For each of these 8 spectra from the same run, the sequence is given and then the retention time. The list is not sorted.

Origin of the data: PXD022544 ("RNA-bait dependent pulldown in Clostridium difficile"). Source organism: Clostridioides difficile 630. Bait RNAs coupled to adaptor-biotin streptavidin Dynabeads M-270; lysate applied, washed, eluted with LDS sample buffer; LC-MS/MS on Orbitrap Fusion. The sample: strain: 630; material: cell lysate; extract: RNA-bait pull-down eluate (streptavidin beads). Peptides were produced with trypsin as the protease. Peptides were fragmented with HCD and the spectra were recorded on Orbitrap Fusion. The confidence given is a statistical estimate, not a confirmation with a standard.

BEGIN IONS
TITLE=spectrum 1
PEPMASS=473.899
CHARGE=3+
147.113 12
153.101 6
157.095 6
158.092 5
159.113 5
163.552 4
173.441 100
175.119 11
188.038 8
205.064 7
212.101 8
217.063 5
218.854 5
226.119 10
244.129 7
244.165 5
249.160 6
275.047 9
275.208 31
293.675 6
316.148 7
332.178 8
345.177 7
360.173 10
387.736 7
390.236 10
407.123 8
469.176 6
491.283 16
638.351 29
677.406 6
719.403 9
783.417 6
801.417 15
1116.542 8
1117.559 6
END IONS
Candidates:
1) VGM(ox)SDLYFTDKK (0.99)
Fragment matches: 147.113 is y1, 275.208 is y2, 390.236 is y3, 491.283 is y4, 638.351 is y5, 801.417 is y6, 1116.542 is y9, 157.095 is b2, 316.148 is internal SDL, 345.177 is internal TDK, 407.123 is internal GM(ox)SD
RT (min): 23.8

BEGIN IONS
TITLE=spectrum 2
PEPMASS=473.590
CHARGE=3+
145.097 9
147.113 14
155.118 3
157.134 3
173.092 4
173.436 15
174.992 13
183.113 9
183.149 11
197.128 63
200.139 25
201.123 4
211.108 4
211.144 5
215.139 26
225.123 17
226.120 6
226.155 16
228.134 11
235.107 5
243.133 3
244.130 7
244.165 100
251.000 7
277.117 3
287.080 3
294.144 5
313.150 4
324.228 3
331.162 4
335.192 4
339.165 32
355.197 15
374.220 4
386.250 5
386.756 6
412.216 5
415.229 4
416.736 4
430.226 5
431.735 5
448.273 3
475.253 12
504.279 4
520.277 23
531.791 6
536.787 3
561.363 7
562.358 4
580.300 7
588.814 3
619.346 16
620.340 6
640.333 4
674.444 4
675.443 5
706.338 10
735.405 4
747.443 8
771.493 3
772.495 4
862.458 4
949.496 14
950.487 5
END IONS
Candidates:
1) ELNLSDKVFEPK (0.99)
Fragment matches: 147.113 is y1, 244.165 is y2, 520.277 is y4, 619.346 is y5, 747.443 is y6, 374.220 is y6^2+, 862.458 is y7, 431.735 is y7^2+, 949.496 is y8, 475.253 is y8^2+, 531.791 is y9^2+, 588.814 is y10^2+, 243.133 is b2, 226.155 is y2-H2O, 355.197 is y3-H2O, 580.300 is y10-NH3^2+, 225.123 is b2-H2O, 339.165 is b3-H2O, 215.139 is a2, 183.113 is internal LS-H2O, 200.139 is internal LN-CO, 201.123 is internal LS, 228.134 is internal LN, 244.130 is internal DK, 277.117 is internal FE, 313.150 is internal SDK-H2O, 331.162 is internal SDK, 430.226 is internal SDKV, 504.279 is internal KVFE
RT (min): 27.4

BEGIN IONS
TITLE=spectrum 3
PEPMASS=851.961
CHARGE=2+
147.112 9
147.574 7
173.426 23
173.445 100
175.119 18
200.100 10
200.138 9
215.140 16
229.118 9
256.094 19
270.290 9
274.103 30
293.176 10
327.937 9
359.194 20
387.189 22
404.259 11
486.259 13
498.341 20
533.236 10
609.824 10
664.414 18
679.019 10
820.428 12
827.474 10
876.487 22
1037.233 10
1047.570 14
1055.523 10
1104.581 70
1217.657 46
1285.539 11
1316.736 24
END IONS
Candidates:
1) GTDIVLGGNPDFLTKR (0.99)
Fragment matches: 175.119 is y1, 404.259 is y3, 664.414 is y5, 876.487 is y7, 1047.570 is y9, 1104.581 is y10, 1217.657 is y11, 1316.736 is y12, 274.103 is b3, 387.189 is b4, 486.259 is b5, 256.094 is b3-H2O, 359.194 is a4, 215.140 is internal LT, 229.118 is internal DI
RT (min): 29.4

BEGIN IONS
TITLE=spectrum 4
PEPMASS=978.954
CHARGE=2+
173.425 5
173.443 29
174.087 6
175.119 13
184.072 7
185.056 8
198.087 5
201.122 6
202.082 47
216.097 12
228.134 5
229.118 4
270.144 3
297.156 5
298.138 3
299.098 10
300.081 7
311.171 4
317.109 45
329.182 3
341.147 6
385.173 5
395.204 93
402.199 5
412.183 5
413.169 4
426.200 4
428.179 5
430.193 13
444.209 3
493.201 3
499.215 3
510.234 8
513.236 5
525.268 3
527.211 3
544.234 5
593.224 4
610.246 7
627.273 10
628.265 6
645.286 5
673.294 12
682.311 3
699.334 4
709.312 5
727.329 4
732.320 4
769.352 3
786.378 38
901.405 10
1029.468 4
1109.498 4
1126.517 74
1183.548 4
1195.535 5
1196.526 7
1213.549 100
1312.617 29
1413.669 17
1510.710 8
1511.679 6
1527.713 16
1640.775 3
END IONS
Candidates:
1) NSDLNTVSPQDLYDGYR (0.99)
Fragment matches: 175.119 is y1, 395.204 is y3, 510.234 is y4, 673.294 is y5, 786.378 is y6, 901.405 is y7, 1029.468 is y8, 1126.517 is y9, 1213.549 is y10, 1312.617 is y11, 1413.669 is y12, 1527.713 is y13, 202.082 is b2, 317.109 is b3, 430.193 is b4, 544.234 is b5, 645.286 is b6, 493.201 is y4-NH3, 769.352 is y6-NH3, 1109.498 is y9-NH3, 1195.535 is y10-H2O, 1196.526 is y10-NH3, 184.072 is b2-H2O, 185.056 is b2-NH3, 299.098 is b3-H2O, 300.081 is b3-NH3, 412.183 is b4-H2O, 413.169 is b4-NH3, 527.211 is b5-NH3, 627.273 is b6-H2O, 727.329 is b7-NH3, 174.087 is a2, 402.199 is a4, 198.087 is internal NT-H2O, 201.122 is internal TV, 216.097 is internal NT, 228.134 is internal LN, 229.118 is internal DL, 311.171 is internal LNT-H2O, 329.182 is internal LNT, 341.147 is internal PQD, 428.179 is internal SPQD, 444.209 is internal DLNT, 732.320 is internal PQDLYD
RT (min): 29.1

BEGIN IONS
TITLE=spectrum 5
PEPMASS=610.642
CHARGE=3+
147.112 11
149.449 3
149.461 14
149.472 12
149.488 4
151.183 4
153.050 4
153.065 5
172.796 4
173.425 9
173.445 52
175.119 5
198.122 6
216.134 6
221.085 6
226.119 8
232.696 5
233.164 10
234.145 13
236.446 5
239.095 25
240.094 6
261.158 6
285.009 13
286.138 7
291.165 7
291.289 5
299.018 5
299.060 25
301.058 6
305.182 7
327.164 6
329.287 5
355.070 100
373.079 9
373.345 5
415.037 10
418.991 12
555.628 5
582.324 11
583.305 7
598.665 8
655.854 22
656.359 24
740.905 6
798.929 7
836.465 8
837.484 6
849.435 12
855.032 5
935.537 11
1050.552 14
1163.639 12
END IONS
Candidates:
1) M(ox)SDGLFLDVFREVASK (0.99)
Fragment matches: 147.112 is y1, 234.145 is y2, 305.182 is y3, 836.465 is y7, 935.537 is y8, 1050.552 is y9, 1163.639 is y10, 582.324 is y10^2+, 655.854 is y11^2+, 740.905 is y13^2+, 216.134 is y2-H2O, 656.359 is y11^2+ isotope
RT (min): 37.4

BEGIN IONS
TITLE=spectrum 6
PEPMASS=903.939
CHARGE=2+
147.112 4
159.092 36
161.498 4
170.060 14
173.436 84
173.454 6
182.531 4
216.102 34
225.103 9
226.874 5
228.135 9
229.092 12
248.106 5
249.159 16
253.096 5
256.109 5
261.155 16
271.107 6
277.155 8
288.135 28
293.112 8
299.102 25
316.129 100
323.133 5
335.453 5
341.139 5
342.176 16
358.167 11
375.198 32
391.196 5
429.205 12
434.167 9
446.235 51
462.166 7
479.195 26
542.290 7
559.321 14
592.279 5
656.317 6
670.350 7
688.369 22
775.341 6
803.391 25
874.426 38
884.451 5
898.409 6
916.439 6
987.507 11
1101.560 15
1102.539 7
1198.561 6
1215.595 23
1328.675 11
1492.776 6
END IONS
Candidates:
1) WEYLNNLADEIANNK (0.99)
Fragment matches: 147.112 is y1, 261.155 is y2, 375.198 is y3, 446.235 is y4, 559.321 is y5, 688.369 is y6, 803.391 is y7, 874.426 is y8, 987.507 is y9, 1101.560 is y10, 1215.595 is y11, 1328.675 is y12, 316.129 is b2, 479.195 is b3, 592.279 is b4, 358.167 is y3-NH3, 429.205 is y4-NH3, 542.290 is y5-NH3, 670.350 is y6-H2O, 1198.561 is y11-NH3, 288.135 is a2, 228.135 is internal LN, 229.092 is internal NN, 249.159 is internal YL-CO, 277.155 is internal YL, 293.112 is internal EY, 342.176 is internal LNN, 391.196 is internal YLN, 159.092 is W immonium
RT (min): 34.0

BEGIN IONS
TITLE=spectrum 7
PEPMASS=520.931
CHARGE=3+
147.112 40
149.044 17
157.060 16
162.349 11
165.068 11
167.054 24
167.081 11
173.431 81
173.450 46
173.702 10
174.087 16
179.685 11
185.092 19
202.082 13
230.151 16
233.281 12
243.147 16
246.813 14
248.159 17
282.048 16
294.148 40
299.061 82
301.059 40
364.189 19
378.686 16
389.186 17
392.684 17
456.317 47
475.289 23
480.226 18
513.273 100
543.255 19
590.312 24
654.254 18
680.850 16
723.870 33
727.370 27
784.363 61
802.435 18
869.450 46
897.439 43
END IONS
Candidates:
1) NSDNKFKHDNLTK (0.99)
Fragment matches: 147.112 is y1, 248.159 is y2, 475.289 is y4, 590.312 is y5, 727.370 is y6, 364.189 is y6^2+, 723.870 is y12^2+, 202.082 is b2, 230.151 is y2-H2O, 174.087 is a2
RT (min): 15.3

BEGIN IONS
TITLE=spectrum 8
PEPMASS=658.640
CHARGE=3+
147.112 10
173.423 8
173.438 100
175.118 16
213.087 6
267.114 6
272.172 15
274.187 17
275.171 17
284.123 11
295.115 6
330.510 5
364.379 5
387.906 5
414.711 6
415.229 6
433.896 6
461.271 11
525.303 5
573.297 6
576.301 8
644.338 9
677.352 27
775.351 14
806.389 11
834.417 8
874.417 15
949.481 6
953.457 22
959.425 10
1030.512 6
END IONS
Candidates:
1) DSEKLDSVM(ox)FETDSVGAK (0.99)
Fragment matches: 147.112 is y1, 275.171 is y3, 461.271 is y5, 576.301 is y6, 677.352 is y7, 806.389 is y8, 953.457 is y9, 573.297 is b5, 775.351 is b7, 874.417 is b8
RT (min): 25.7